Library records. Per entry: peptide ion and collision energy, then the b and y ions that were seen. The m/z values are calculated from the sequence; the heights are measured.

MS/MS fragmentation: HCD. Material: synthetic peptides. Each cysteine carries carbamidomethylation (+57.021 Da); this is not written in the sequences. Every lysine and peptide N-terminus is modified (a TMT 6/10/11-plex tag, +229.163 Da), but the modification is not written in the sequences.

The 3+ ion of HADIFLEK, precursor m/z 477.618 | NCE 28
mass 277.150, i 33.01, id b3++
mass 309.705, i 8.00, id y3++
mass 333.692, i 39.99, id b4++
mass 367.229, i 4.00, id b1+
mass 376.276, i 45.00, id y1+
mass 383.239, i 3.00, id y4++
mass 407.226, i 22.00, id b5++
mass 438.266, i 3.00, id b2+
mass 463.768, i 3.00, id b6++
mass 505.318, i 100.00, id y2+
mass 553.293, i 47.00, id b3+
mass 618.402, i 48.00, id y3+
mass 666.377, i 49.00, id b4+
mass 765.471, i 10.00, id y4+
mass 813.446, i 25.00, id b5+
mass 926.530, i 2.00, id b6+

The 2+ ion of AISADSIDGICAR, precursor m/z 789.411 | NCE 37
mass 175.119, i 22.00, id y1+
mass 246.156, i 5.00, id y2+
mass 301.207, i 43.99, id b1+
mass 406.187, i 4.00, id y3+
mass 414.291, i 20.00, id b2+
mass 501.323, i 12.00, id b3+
mass 519.271, i 1.00, id y4+
mass 572.361, i 7.00, id b4+
mass 576.292, i 100.00, id y5+
mass 687.387, i 31.01, id b5+
mass 691.319, i 5.00, id y6+
mass 774.419, i 18.99, id b6+
mass 804.403, i 3.00, id y7+
mass 887.504, i 5.00, id b7+
mass 891.435, i 35.01, id y8+
mass 1002.531, i 23.00, id b8+
mass 1006.462, i 6.00, id y9+
mass 1059.552, i 18.01, id b9+
mass 1077.499, i 5.00, id y10+
mass 1164.531, i 17.00, id y11+
mass 1172.636, i 4.00, id b10+
mass 1277.615, i 10.00, id y12+
mass 1332.667, i 1.00, id b11+

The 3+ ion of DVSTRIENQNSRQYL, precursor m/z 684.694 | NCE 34
mass 132.102, i 30.76, id y1+
mass 295.165, i 46.14, id y2+
mass 345.197, i 100.00, id b1+
mass 394.727, i 76.92, id b5++
mass 444.266, i 46.14, id b2+
mass 451.269, i 15.38, id b6++
mass 515.790, i 92.27, id b7++
mass 531.298, i 53.84, id b3+
mass 572.812, i 46.14, id b8++
mass 579.325, i 7.69, id y4+
mass 632.345, i 38.46, id b4+
mass 636.841, i 53.84, id b9++
mass 666.357, i 23.07, id y5+
mass 693.862, i 76.92, id b10++
mass 737.378, i 38.46, id b11++
mass 761.392, i 7.69, id y12++
mass 780.400, i 30.76, id y6+
mass 804.908, i 15.38, id y13++
mass 815.429, i 23.07, id b12++
mass 854.442, i 84.60, id y14++
mass 908.458, i 15.38, id y7+
mass 1022.501, i 38.46, id y8+
mass 1151.544, i 23.07, id y9+
mass 1264.628, i 15.38, id y10+

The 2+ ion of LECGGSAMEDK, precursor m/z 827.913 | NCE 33
mass 343.254, i 32.01, id b1+
mass 376.276, i 100.00, id y1+
mass 472.297, i 37.01, id b2+
mass 491.303, i 20.00, id y2+
mass 620.345, i 10.00, id y3+
mass 632.328, i 15.00, id b3+
mass 689.349, i 4.00, id b4+
mass 746.370, i 4.00, id b5+
mass 751.386, i 16.00, id y4+
mass 822.423, i 14.00, id y5+
mass 833.402, i 12.00, id b6+
mass 904.440, i 18.01, id b7+
mass 909.455, i 10.00, id y6+
mass 966.476, i 11.00, id y7+
mass 1023.498, i 20.00, id y8+
mass 1035.480, i 13.00, id b8+
mass 1164.523, i 13.00, id b9+
mass 1183.528, i 22.00, id y9+
mass 1279.550, i 52.98, id b10+
mass 1312.571, i 26.00, id y10+

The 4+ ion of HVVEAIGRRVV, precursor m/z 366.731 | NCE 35
mass 118.086, i 2.00, id y1+
mass 184.118, i 15.00, id b1++
mass 233.652, i 2.00, id b2++
mass 283.187, i 1.00, id b3++
mass 293.693, i 2.00, id y5++
mass 347.708, i 3.00, id b4++
mass 350.235, i 3.00, id y6++
mass 367.229, i 100.00, id b1+
mass 373.256, i 3.00, id y3+
mass 383.226, i 1.00, id b5++
mass 385.753, i 20.00, id y7++
mass 450.275, i 58.98, id y8++
mass 466.298, i 24.00, id b2+
mass 499.809, i 31.01, id y9++
mass 549.343, i 3.00, id y10++
mass 565.366, i 2.00, id b3+
mass 586.378, i 1.00, id y5+